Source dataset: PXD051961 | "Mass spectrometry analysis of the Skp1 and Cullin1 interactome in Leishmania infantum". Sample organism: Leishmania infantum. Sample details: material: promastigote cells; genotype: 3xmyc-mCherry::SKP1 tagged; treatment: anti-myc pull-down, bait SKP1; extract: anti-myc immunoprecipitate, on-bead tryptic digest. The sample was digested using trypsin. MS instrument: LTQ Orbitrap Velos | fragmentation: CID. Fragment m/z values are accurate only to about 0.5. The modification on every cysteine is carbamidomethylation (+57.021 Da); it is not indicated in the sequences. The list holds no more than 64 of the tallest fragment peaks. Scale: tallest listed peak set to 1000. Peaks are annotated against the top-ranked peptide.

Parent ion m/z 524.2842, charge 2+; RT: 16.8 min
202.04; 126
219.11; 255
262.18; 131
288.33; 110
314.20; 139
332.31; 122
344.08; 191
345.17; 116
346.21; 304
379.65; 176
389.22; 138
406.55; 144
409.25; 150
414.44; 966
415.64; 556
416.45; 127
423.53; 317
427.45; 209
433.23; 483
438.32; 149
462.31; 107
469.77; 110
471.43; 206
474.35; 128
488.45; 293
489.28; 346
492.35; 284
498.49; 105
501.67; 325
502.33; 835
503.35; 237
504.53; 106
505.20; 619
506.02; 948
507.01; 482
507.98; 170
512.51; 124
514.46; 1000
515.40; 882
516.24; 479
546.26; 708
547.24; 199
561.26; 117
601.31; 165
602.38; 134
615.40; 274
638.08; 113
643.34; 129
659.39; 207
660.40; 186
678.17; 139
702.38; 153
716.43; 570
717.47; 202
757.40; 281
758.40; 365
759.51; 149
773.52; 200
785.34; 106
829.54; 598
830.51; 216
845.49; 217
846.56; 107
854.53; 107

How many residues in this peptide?
11 residues long.

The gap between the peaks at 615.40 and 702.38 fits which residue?
The observed gap, 86.98, agrees with the residue mass of serine (S), 87.03.

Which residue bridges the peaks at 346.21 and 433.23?
Measured gap 87.02 versus residue mass 87.03: a match to serine (S).

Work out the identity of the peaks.
346.21 is y4; 433.23 is y5 +S; 546.26 is y6 +I; 659.39 is y7 +I; 716.43 is y8 +G; 829.54 is y9 +I; 219.11 is b2 +AM[+15.9949]; 332.31 is b3 +I; 389.22 is b4 +G; 502.33 is b5 +I; 615.40 is b6 +I; 702.38 is b7 +S; 314.20 is b3-H2O; 503.35 is b5 iso1; 547.24 is y6 iso1; 717.47 is y8 iso1; 830.51 is y9 iso1

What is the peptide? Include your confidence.
AM[+15.9949]IGIISGGGR
How sure: high
Not ruled out: none

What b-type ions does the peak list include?
b2, b3, b4, b5, b6 and b7.

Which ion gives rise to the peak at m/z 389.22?
mz=389.22; ion=b4; description=the first 4 residues (AMIG), charge 1+